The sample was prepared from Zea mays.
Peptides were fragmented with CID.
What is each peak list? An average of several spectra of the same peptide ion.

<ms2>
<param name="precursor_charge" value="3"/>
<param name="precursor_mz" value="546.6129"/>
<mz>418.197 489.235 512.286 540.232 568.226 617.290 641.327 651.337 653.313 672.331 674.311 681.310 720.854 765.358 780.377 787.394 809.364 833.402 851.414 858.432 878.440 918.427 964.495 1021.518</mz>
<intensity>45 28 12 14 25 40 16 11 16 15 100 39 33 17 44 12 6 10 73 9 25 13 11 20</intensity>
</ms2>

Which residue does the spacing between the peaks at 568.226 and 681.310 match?
Taking the difference yields 113.084, in agreement with leucine or isoleucine (L/I), residue mass 113.084.

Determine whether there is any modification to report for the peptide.
None to report.

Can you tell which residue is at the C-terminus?
Arginine (R)

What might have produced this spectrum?
AETEHLVALGAGAGEGR
Confidence in the match: 0.99

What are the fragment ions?
418.197 y4; 489.235 y5; 540.232 a5; 568.226 b5; 617.290 y7; 653.313 a6; 674.311 y8; 681.310 b6; 780.377 b7; 787.394 y9; 833.402 b8-18; 851.414 b8; 858.432 y10; 964.495 b9; 1021.518 b10

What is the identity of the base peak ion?
Identity of m/z 674.311: y8 - the last 8 residues (GAGAGEGR), charge 1+.

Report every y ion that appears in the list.
y4, y5, y7, y8, y9 and y10.

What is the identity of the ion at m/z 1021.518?
The peak at m/z 1021.518 is b10: the first 10 residues (AETEHLVALG), charge 1+.

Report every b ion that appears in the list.
b5, b6, b7, b8, b9 and b10.